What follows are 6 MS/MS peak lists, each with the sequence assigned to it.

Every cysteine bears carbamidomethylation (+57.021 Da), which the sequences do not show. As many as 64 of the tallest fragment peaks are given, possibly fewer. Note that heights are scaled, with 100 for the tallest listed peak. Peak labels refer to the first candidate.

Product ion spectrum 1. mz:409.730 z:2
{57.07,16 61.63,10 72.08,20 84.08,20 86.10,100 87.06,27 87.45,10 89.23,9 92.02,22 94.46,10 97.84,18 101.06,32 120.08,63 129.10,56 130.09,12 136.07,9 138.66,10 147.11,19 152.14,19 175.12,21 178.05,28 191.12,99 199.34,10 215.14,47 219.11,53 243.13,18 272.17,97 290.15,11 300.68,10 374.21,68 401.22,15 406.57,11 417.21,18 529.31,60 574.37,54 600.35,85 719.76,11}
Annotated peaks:
- immonium K-NH3, 84.08
- immonium F, 120.08
- y(1), 175.12
- a(2), 191.12
- b(2), 219.11
- y(2), 272.17
- b(3), 290.15
- y(5)^2, 300.68
- y(6)^2, 374.21
- y(3), 401.22
- y(4), 529.31
- y(5), 600.35
Suggested sequence: AFAKEPR
Assignment confidence: firm, 99%
PTMs: none
Share of listed intensity explained: 50%
Cleavages seen: 6 of 6
Precursor neutral mass: 817.445 Da

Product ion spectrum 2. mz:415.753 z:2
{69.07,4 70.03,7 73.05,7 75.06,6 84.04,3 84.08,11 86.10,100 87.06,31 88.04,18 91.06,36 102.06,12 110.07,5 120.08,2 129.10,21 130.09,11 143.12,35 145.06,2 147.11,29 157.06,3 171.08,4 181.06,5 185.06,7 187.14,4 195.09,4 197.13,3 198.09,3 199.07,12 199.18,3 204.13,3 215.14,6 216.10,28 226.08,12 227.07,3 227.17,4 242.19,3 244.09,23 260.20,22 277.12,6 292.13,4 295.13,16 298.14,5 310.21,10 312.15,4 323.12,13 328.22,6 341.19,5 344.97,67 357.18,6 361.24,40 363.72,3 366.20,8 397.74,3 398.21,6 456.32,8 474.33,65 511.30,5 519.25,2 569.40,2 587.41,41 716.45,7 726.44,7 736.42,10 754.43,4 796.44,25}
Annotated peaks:
- immonium E-H2O, 84.04
- immonium K-NH3, 84.08
- immonium L/I, 86.10
- a(1), 87.06
- immonium E, 102.06
- y(1)-H2O, 129.10
- y(1)-NH3, 130.09
- y(1), 147.11
- internal-LT-CO, 187.14
- internal-LT-H2O, 197.13
- internal-IL-CO, 199.18
- internal-LT, 215.14
- a(2), 216.10
- b(2)-H2O, 226.08
- b(2)-NH3, 227.07
- internal-IL, 227.17
- y(2)-H2O, 242.19
- b(2), 244.09
- y(2), 260.20
- internal-ILT-H2O, 310.21
- internal-ILT, 328.22
- b(3), 357.18
- y(3), 361.24
- y(4)-H2O, 456.32
- y(4), 474.33
- y(5)-H2O, 569.40
- y(5), 587.41
- y(6), 716.45
Suggested sequence: NEILTLK
Assignment confidence: firm, 99%
PTMs: none
Share of listed intensity explained: 59%
Cleavages seen: 6 of 6
Precursor neutral mass: 829.491 Da

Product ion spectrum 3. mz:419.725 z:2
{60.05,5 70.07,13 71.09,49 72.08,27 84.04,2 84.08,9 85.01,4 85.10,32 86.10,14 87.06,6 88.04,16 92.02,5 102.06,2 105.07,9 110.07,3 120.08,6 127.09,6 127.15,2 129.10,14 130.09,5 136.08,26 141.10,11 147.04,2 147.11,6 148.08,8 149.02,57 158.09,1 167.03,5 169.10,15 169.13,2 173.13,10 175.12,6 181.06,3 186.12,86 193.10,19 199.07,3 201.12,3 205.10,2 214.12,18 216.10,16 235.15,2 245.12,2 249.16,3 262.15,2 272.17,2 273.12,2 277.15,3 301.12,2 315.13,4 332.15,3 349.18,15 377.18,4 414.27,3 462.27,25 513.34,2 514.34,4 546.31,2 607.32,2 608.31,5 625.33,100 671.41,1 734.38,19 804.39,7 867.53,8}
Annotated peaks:
- immonium S, 60.05
- immonium V, 72.08
- immonium L/I, 86.10
- a(1), 87.06
- immonium Y, 136.08
- y(1)-NH3, 158.09
- internal-LS-CO, 173.13
- y(1), 175.12
- a(2), 186.12
- internal-LS, 201.12
- b(2), 214.12
- y(2)-NH3, 245.12
- internal-YL-CO, 249.16
- y(2), 262.15
- internal-YL, 277.15
- y(3)-NH3, 332.15
- y(3), 349.18
- b(3), 377.18
- y(4), 462.27
- y(5)-H2O, 607.32
- y(5)-NH3, 608.31
- y(5), 625.33
Suggested sequence: NVYLSSR
Assignment confidence: firm, 99%
PTMs: none
Share of listed intensity explained: 49%
Cleavages seen: 5 of 6
Source protein: Large ribosomal subunit protein uL4 (rplD, A5FMY0)
Taxon: Flavobacterium johnsoniae
Precursor neutral mass: 837.435 Da

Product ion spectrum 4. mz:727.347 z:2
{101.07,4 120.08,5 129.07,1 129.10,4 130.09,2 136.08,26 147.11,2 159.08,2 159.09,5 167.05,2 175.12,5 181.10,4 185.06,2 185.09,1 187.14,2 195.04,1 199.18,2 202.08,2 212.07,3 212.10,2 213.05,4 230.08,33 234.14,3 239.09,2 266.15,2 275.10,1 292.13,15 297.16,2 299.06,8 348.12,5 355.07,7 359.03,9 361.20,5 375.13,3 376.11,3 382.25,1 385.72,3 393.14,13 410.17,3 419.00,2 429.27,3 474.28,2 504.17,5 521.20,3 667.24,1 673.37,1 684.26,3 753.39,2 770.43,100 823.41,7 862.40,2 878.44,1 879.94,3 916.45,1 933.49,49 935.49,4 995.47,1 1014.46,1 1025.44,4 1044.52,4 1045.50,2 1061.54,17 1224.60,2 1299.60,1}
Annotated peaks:
- immonium Q, 101.07
- immonium Y, 136.08
- immonium W, 159.09
- y(1), 175.12
- a(2), 202.08
- b(2)-H2O, 212.07
- b(2)-NH3, 213.05
- b(2), 230.08
- internal-YQ, 292.13
- internal-PAQ, 297.16
- y(2), 361.20
- b(3)-H2O, 375.13
- b(3)-NH3, 376.11
- y(6)^2, 385.72
- b(3), 393.14
- y(3), 474.28
- b(4)-NH3, 504.17
- b(4), 521.20
- b(5)-NH3, 667.24
- y(5), 673.37
- b(5), 684.26
- y(6), 770.43
- y(7)-NH3, 916.45
- y(7), 933.49
- y(8)-NH3, 1044.52
- y(8), 1061.54
- y(9), 1224.60
Suggested sequence: DNYQYPAQIWR
Assignment confidence: firm, 99%
PTMs: none
Share of listed intensity explained: 75%
Cleavages seen: 8 of 10
Precursor neutral mass: 1452.679 Da

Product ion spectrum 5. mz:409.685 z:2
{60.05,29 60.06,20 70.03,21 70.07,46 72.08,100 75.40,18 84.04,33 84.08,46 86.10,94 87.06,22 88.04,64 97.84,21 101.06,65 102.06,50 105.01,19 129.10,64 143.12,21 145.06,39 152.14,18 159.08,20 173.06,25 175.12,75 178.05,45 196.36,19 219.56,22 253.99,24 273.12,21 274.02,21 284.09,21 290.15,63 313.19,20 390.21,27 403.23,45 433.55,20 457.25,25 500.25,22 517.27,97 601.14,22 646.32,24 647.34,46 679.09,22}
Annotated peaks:
- immonium E-H2O, 84.04
- immonium L/I, 86.10
- immonium N, 87.06
- a(1), 88.04
- immonium E, 102.06
- a(2), 145.06
- b(2), 173.06
- y(1), 175.12
- y(2)-NH3, 273.12
- b(3)-H2O, 284.09
- y(2), 290.15
- y(3), 403.23
- y(4)-NH3, 500.25
- y(4), 517.27
- y(5), 646.32
Suggested sequence: DGENIDR
Assignment confidence: firm, 99%
PTMs: none
Share of listed intensity explained: 46%
Cleavages seen: 5 of 6
Source protein: Small ribosomal subunit protein bS21 (rpsU, A5FIL0)
Taxon: Flavobacterium johnsoniae
Precursor neutral mass: 817.355 Da

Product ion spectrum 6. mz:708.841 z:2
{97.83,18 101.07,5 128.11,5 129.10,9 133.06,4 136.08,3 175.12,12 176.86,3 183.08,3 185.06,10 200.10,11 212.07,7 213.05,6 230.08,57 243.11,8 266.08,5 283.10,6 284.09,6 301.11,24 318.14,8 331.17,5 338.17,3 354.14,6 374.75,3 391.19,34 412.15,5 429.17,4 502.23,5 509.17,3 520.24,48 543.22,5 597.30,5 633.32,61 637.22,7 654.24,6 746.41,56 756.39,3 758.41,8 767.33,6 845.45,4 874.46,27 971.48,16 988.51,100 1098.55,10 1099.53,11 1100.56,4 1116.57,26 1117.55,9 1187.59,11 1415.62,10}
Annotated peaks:
- immonium Q, 101.07
- y(1), 175.12
- internal-AQ, 200.10
- b(2)-H2O, 212.07
- b(2)-NH3, 213.05
- b(2), 230.08
- internal-QN, 243.11
- b(3)-H2O, 283.10
- b(3)-NH3, 284.09
- b(3), 301.11
- y(3), 391.19
- b(4)-NH3, 412.15
- b(4), 429.17
- y(4)-H2O, 502.23
- y(4), 520.24
- b(5), 543.22
- y(5), 633.32
- b(6)-NH3, 654.24
- y(6), 746.41
- b(7)-NH3, 767.33
- y(7), 874.46
- y(8)-NH3, 971.48
- y(8), 988.51
- y(9)-H2O, 1098.55
- y(9)-NH3, 1099.53
- y(9), 1116.57
- y(10), 1187.59
Suggested sequence: DNAQNQLLESER
Assignment confidence: firm, 99%
PTMs: none
Share of listed intensity explained: 81%
Cleavages seen: 9 of 11
Precursor neutral mass: 1415.667 Da

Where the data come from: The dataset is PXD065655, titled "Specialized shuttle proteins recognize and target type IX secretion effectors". The sample was obtained from Flavobacterium johnsoniae. The sample was digested using trypsin. Analysis was carried out on Q Exactive Plus. Fragments with a clear isotope pattern were recalculated as singly charged ions.